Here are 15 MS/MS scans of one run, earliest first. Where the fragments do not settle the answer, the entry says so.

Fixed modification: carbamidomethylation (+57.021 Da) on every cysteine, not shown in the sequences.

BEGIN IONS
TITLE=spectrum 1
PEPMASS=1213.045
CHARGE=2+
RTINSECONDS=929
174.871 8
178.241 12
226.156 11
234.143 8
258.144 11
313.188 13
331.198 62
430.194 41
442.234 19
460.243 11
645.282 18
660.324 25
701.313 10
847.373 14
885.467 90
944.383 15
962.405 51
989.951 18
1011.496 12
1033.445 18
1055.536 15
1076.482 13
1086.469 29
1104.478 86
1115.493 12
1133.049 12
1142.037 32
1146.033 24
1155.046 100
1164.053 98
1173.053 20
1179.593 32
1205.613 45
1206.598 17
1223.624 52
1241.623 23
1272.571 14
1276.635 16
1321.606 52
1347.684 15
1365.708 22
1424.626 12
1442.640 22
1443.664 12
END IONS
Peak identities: y2 +SK = 234.143 | y3 +P = 331.198 | y4 +E = 460.243 | y6 +AE = 660.324 | y8 +PK = 885.467 | y12 = 1321.606 | b2 +KE = 258.144 | b4 +GD = 430.194 | b7 +GSA = 645.282 | b9 +TT = 847.373 | b10 +D = 962.405 | b11 +A = 1033.445 | b12 +A = 1104.478 | b14 +PA = 1272.571 | y3-H2O = 313.188 | y4-H2O = 442.234 | y10-H3PO4 = 1055.536 | y12-H3PO4 = 1223.624 | y14-H3PO4 = 1365.708 | b10-H2O = 944.383 | b12-H2O = 1086.469 | b16-H3PO4 = 1442.640 | a12 = 1076.482 | precursor-H3PO4++ = 1164.053 | PK internal = 226.156
Shortlist:
1) KEGDGSATTDAAPATS(ph)PKAEEPSK, 98%
Mods: phosphorylation on S16; Theoretical neutral mass: 2424.0694 Da; Intensity explained: 65%; Source protein: Neuromodulin (Gap43, P06837)

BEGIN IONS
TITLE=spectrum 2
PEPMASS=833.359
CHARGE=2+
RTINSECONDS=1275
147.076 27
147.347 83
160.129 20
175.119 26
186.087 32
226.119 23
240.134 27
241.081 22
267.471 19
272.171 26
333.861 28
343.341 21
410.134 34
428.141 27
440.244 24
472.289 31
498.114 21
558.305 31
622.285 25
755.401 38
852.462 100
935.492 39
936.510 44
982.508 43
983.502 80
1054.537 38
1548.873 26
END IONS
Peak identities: y1 +R = 175.119 | y2 +P = 272.171 | y4 +TV = 472.289 | y7 +PGE = 755.401 | y8 +P = 852.462 | y9-H3PO4 = 935.492
Shortlist:
1) SNDTSQT(ph)PPGETVPR, 85%
Mods: phosphorylation on T7; Theoretical neutral mass: 1664.7043 Da; Intensity explained: 27%; Source protein: Calpastatin (Cast, P51125)

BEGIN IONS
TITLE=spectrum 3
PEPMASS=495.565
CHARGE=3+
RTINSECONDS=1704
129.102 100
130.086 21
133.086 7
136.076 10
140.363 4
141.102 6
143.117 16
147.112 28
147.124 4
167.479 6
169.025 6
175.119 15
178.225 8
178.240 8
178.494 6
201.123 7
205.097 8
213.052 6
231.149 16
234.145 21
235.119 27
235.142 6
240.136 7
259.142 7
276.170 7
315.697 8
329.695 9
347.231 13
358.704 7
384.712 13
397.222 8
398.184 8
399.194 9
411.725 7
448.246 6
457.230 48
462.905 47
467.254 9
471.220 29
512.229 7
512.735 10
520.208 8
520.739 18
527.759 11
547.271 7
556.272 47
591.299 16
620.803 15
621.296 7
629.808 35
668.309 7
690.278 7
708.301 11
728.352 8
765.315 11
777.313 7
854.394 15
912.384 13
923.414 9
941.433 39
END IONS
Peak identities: y1 +K = 147.112 | y2 +S = 234.145 | y3 +L = 347.231 | y5 +ED = 591.299 | y6 +H = 728.352 | y9++ +SGS(ph) = 520.208 | b2 +KF = 276.170 | y1-H2O = 129.102 | y1-NH3 = 130.086 | y7-H3PO4++ = 399.194 | y8-H3PO4 = 854.394 | y9-H3PO4 = 941.433 | y9-H3PO4++ = 471.220 | y10-H3PO4++ = 527.759 | y11-H3PO4++ = 556.272 | y12-H3PO4++ = 629.808 | b2-NH3 = 259.142 | b10-H3PO4++ = 520.739 | b12-H3PO4++ = 620.803 | precursor-H3PO4+++ = 462.905 | IS internal = 201.123 | FG internal = 205.097
Shortlist:
1) KFGISGS(ph)HEDLSK, 95%
Mods: phosphorylation on S7; Theoretical neutral mass: 1483.6708 Da; Intensity explained: 57%; Source protein: Short transient receptor potential channel 6 (Trpc6, Q61143)

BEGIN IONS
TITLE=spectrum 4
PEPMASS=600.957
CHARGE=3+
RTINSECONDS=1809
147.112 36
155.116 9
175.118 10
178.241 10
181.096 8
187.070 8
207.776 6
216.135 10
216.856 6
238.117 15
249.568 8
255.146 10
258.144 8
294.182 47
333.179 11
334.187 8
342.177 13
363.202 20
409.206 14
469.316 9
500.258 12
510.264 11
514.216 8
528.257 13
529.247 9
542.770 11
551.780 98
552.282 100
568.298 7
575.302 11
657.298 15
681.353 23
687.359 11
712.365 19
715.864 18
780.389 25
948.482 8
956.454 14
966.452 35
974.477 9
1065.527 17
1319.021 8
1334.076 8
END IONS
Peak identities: y1 +K = 147.112 | y2 +F = 294.182 | y3 +D = 409.206 | y8 = 780.389 | y10 +GE = 966.452 | y11 +V = 1065.527 | y14++ +PAK = 681.353 | y15-H3PO4++ = 715.864 | b3-H2O = 255.146 | b4-H3PO4 = 342.177 | b6-H3PO4 = 510.264 | precursor-H3PO4+++ = 568.298 | SGI internal = 258.144
Shortlist:
1) GSKS(ph)PAKVGEGGSGIDFK, 98%
Mods: phosphorylation on S4; Theoretical neutral mass: 1799.8455 Da; Intensity explained: 35%; Source protein: E3 ubiquitin-protein ligase HUWE1 (Huwe1, Q7TMY8)

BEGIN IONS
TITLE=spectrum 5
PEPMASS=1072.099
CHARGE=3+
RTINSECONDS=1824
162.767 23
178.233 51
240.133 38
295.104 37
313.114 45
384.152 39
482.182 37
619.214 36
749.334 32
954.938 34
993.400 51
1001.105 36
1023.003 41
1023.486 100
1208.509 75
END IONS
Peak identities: y6 = 749.334 | y8 +ED = 993.400 | y10 +SK = 1208.509 | y16++ = 954.938 | b3-NH3 = 313.114 | b4-NH3 = 384.152
Shortlist:
1) QSNAS(ph)S(ph)DVEVEEKETNVSKEDTDQEEK, 55%

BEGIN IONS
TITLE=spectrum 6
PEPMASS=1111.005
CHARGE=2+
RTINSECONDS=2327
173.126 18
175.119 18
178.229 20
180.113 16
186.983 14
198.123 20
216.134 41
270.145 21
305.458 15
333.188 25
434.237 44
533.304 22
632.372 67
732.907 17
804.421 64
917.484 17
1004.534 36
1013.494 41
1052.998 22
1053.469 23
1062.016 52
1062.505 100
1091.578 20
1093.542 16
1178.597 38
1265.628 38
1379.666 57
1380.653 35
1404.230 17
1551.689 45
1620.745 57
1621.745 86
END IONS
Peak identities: y1 +R = 175.119 | y3 +GT = 333.188 | y4 +T = 434.237 | y5 +V = 533.304 | y6 +V = 632.372 | y8 +GD = 804.421 | y10 +SL = 1004.534 | y11 +S = 1091.578 | y12 +S = 1178.597 | y13 +S = 1265.628 | y14 +N = 1379.666 | y17-H3PO4 = 1620.745 | b3-H2O = 270.145 | a2 = 173.126 | precursor-H3PO4++ = 1062.016 | SK-H2O internal = 198.123 | SK internal = 216.134 | y17-H3PO4 isotope = 1621.745
Shortlist:
1) LSSSKS(ph)GDNSSSSLGDVVTGTR, 95%
Mods: phosphorylation on S6; Theoretical neutral mass: 2219.9907 Da; Intensity explained: 65%; Source protein: Voltage-dependent L-type calcium channel subunit beta-1 (Cacnb1, Q8R3Z5)

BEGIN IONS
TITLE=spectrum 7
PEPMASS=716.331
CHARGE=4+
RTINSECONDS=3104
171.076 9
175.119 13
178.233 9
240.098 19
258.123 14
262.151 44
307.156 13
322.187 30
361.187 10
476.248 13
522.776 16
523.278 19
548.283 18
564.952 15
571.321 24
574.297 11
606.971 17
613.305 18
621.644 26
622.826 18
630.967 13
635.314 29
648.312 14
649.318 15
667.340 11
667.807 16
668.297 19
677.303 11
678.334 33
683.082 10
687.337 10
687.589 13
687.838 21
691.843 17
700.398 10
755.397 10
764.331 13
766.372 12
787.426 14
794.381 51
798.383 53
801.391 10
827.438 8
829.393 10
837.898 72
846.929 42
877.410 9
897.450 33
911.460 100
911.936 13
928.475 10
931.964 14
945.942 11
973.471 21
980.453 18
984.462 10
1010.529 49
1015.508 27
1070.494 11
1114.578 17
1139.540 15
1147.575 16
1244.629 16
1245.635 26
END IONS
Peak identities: y1 +R = 175.119 | y2 +F = 322.187 | y4 +PE = 548.283 | y5 +S = 635.314 | y6 +Y = 798.383 | y7 +L = 911.460 | y8 +V = 1010.529 | y9++ +H = 574.297 | y10 +P = 1244.629 | y10++ = 622.826 | y14++ = 794.381 | y15++ +S = 837.898 | b6 = 700.398 | b7 +S = 787.426 | y17-H3PO4++ = 945.942 | precursor-H3PO4++++ = 691.843
Shortlist:
1) KKNVTESSS(ph)FSGGDNPHVLYSPEFR, 65%
2) KKNVTESS(ph)SFSGGDNPHVLYSPEFR, 20%
3) KKNVTES(ph)SSFSGGDNPHVLYSPEFR, 5%
4) KKNVTESSSFS(ph)GGDNPHVLYSPEFR, 5%
Source protein: Myelin-associated glycoprotein (Mag, P20917)

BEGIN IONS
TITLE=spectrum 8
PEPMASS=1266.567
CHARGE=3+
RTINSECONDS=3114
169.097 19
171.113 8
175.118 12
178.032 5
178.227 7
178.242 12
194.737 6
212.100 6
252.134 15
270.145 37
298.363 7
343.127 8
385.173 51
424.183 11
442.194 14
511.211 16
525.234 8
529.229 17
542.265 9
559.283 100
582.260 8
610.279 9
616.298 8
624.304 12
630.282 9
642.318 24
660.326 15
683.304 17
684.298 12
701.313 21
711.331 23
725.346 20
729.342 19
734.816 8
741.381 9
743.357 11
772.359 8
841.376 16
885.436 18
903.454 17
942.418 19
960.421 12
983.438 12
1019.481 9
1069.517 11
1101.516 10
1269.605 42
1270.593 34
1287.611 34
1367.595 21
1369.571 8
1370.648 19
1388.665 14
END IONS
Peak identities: y1 +R = 175.118 | y5 = 559.283 | y6 +T = 660.326 | y9 +GSV = 903.454 | y13 = 1367.595 | y13++ = 684.298 | y14++ +T = 734.816 | b8 = 701.313 | b11 +SAT = 960.421 | y5-NH3 = 542.265 | y6-H2O = 642.318 | y7-H2O = 741.381 | y9-H2O = 885.436 | y11-H3PO4 = 1101.516 | y13-H3PO4 = 1269.605 | y14-H3PO4 = 1370.648 | b8-H2O = 683.304 | b10-H2O = 841.376 | b11-H2O = 942.418 | PA internal = 169.097 | ATP-H2O internal = 252.134 | ATP internal = 270.145 | PATD internal = 385.173 | PATDG internal = 442.194
Shortlist:
1) SATPATDGSATPATDGSVTPATDGSITPAT(ph)DGSVTPATDR, 20%
2) SATPATDGSATPATDGSVTPATDGSITPATDGSVT(ph)PATDR, 20%
3) SATPATDGSATPATDGSVTPATDGSITPATDGS(ph)VTPATDR, 15%

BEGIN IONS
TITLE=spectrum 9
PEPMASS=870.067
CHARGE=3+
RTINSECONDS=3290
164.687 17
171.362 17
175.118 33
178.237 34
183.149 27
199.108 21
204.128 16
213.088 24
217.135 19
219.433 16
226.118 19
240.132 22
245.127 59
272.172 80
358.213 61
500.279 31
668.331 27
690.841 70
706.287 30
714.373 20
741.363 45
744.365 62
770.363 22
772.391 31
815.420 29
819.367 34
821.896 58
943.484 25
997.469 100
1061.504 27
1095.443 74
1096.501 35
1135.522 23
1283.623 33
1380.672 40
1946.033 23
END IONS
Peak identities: y1 +R = 175.118 | y2 +P = 272.172 | y4 +VE = 500.279 | y6 +VD = 714.373 | y7 +T = 815.420 | y8 +Q = 943.484 | y12 = 1283.623 | y13 +P = 1380.672 | y13++ = 690.841 | y14++ +T = 741.363
Shortlist:
1) SS(ph)SIDGSNVTVTPGPGEQTVDVEPR, 25%
2) SSS(ph)IDGSNVTVTPGPGEQTVDVEPR, 25%
3) S(ph)SSIDGSNVTVTPGPGEQTVDVEPR, 20%
4) SSSIDGS(ph)NVTVTPGPGEQTVDVEPR, 15%
Source protein: Transcriptional-regulating factor 1 (Trerf1, Q8BXJ2)

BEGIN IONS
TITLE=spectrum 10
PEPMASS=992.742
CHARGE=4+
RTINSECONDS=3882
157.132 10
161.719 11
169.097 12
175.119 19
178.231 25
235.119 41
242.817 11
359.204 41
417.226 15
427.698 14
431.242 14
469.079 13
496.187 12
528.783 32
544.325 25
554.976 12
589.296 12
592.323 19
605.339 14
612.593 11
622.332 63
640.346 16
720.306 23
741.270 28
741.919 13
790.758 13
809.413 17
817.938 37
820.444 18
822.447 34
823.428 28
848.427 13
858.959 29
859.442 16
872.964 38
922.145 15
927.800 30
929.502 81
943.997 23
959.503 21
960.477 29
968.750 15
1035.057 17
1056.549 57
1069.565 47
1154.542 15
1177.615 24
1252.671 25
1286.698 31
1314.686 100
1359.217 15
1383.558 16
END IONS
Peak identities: y1 +R = 175.119 | y3 +PS = 359.204 | y6 +PPS(ph) = 720.306 | y10 = 1154.542 | b13 = 1177.615 | b14 +H = 1314.686 | b17++ +PPH = 823.428 | b18++ +V = 872.964 | b19++ +I = 929.502 | b21++ +PN = 1035.057 | y6-H3PO4 = 622.332 | y8-H3PO4 = 822.447 | y9-H3PO4 = 959.503 | y10-H3PO4 = 1056.549 | y10-H3PO4++ = 528.783 | y12-H3PO4 = 1252.671 | y16-H3PO4++ = 817.938 | b22-H3PO4++ = 1069.565 | a14 = 1286.698 | AP internal = 169.097 | HP internal = 235.119 | PPHV internal = 431.242 | PPHVI internal = 544.325
Shortlist:
1) GDGLVAPRPGSVAHPPHVIPNS(ph)PPSTPVPHSLPPS(ph)PSR, 85%
Mods: phosphorylation on S22 and phosphorylation on S35; Theoretical neutral mass: 3966.9295 Da; Intensity explained: 63%

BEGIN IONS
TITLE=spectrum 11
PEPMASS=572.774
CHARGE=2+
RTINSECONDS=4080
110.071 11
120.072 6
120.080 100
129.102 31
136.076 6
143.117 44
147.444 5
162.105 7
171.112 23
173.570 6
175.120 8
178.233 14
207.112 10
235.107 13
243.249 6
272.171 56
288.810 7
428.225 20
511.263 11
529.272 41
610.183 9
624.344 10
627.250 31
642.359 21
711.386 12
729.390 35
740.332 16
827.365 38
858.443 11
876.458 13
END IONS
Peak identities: y1 +R = 175.120 | y2 +P = 272.171 | y5 +TSS(ph) = 627.250 | y6 +L = 740.332 | y7 +S = 827.365 | b2 +GL = 171.112 | y4-H3PO4 = 428.225 | y5-H3PO4 = 529.272 | y6-H3PO4 = 642.359 | y7-H3PO4 = 729.390 | y8-H3PO4 = 876.458 | a2 = 143.117 | FS-CO internal = 207.112 | FS internal = 235.107 | immonium F = 120.080
Shortlist:
1) GLFSLTSS(ph)PR, 90%
2) GLFSLTS(ph)SPR, 5%
Mods: phosphorylation on S8; Theoretical neutral mass: 1143.5325 Da; Intensity explained: 75%; Source protein: Cell adhesion molecule 1 (Cadm1, E0CY16)

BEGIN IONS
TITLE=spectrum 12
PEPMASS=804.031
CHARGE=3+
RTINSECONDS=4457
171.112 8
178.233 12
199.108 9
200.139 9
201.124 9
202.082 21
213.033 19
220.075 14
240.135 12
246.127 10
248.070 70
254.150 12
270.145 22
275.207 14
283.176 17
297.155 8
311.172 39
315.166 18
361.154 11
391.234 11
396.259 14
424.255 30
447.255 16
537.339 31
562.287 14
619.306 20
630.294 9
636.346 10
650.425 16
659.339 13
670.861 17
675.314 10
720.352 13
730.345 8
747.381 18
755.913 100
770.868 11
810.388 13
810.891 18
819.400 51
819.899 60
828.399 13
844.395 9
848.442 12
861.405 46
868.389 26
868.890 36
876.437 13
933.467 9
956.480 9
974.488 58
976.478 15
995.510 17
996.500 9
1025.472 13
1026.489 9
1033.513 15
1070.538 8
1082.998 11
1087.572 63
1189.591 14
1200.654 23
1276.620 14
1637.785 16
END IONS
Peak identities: y3 +PFK = 391.234 | y14++ = 868.389 | y17++ +SNL = 1025.472 | b2 +SC = 248.070 | b3 +L = 361.154 | b6 +SNL = 675.314 | y7-H3PO4 = 848.442 | y8-H3PO4 = 995.510 | y10-H3PO4 = 1189.591 | y11-H3PO4 = 1276.620 | y12-H3PO4++ = 720.352 | y13-H3PO4++ = 770.868 | y14-H3PO4 = 1637.785 | y14-H3PO4++ = 819.400 | y17-H3PO4++ = 976.478 | a2 = 220.075 | LSN-H2O internal = 297.155 | LSN internal = 315.166 | y14-H3PO4++ isotope = 819.899 | y14++ isotope = 868.890
Shortlist:
1) SCLSNLPTYSGHFTMRS(ph)PFK, 85%
2) SCLSNLPTYSGHFT(ph)MRSPFK, 15%
Mods: phosphorylation on S17; Theoretical neutral mass: 2409.0647 Da; Intensity explained: 34%; Source protein: Glutamate receptor ionotropic, NMDA 2A (Grin2a, P35436)

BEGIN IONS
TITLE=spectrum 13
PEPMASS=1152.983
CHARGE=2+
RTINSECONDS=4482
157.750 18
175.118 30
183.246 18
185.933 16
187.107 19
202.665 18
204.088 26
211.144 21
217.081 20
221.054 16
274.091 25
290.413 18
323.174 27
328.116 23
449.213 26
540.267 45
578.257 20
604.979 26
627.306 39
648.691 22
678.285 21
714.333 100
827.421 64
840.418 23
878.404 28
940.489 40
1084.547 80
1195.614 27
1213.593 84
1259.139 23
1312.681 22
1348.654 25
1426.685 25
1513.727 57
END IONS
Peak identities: y1 +R = 175.118 | y4 +PHM = 540.267 | y5 +S = 627.306 | y6 +S = 714.333 | y7 +I = 827.421 | y8 +I = 940.489 | y10 +GS = 1084.547 | y11 +E = 1213.593 | y12 +V = 1312.681 | y13 +N = 1426.685 | y14 +S = 1513.727 | ES internal = 217.081
Shortlist:
1) SS(ph)AGS(ph)LESNVEGSIISSPHMR, 45%
2) S(ph)S(ph)AGSLESNVEGSIISSPHMR, 25%
3) S(ph)SAGS(ph)LESNVEGSIISSPHMR, 25%
Source protein: IQ motif and Sec7 domain 1 (Iqsec1, E9PUA3)

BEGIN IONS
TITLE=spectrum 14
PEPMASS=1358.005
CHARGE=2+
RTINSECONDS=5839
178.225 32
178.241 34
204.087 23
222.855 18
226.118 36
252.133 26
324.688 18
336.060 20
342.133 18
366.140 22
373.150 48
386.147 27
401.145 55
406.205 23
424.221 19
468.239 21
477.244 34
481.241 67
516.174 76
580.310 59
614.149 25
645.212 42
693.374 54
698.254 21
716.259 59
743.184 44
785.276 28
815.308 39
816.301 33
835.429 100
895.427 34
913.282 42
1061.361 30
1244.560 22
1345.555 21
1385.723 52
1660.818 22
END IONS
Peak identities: y3 +NYK = 424.221 | y4 +G = 481.241 | y5 +V = 580.310 | y7 +WE = 895.427 | y10 +DSF = 1244.560 | b3-H3PO4 = 336.060 | b5-H3PO4 = 614.149
Shortlist:
1) (ac)-S(ph)GS(ph)YDEASEEITDSFWEVGNYK, 75%
2) (ac)-S(ph)GSY(ph)DEASEEITDSFWEVGNYK, 10%
Source protein: Protein kinase C and casein kinase substrate in neurons protein 1 (Pacsin1, Q61644)

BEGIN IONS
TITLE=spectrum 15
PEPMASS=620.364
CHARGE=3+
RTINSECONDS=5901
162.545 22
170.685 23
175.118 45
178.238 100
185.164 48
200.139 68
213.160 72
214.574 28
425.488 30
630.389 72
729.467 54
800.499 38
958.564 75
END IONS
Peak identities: y1 +R = 175.118 | y5 = 630.389 | y6 +V = 729.467 | y7 +A = 800.499 | y9 +GT = 958.564 | b2 +VL = 213.160 | a2 = 185.164
Shortlist:
1) VLVGGGTGFIGTAVTQLLR, 90%
Mods: none; Theoretical neutral mass: 1858.0676 Da; Intensity explained: 60%; Source protein: Epimerase family protein SDR39U1 (Sdr39u1, Q5M8N4)

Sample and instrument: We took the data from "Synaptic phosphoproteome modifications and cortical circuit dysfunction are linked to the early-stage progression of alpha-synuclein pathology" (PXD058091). The sample derives from Mus musculus. Conditions of this sample: strain: C57; material: sensorimotor cortex homogenate; treatment: alpha-synuclein preformed fibrils; time: 3 months post-injection; extract: phosphopeptide enrichment (PolyMAC). The proteins were cleaved with trypsin. Data were collected with HCD fragmentation on Orbitrap Fusion Lumos.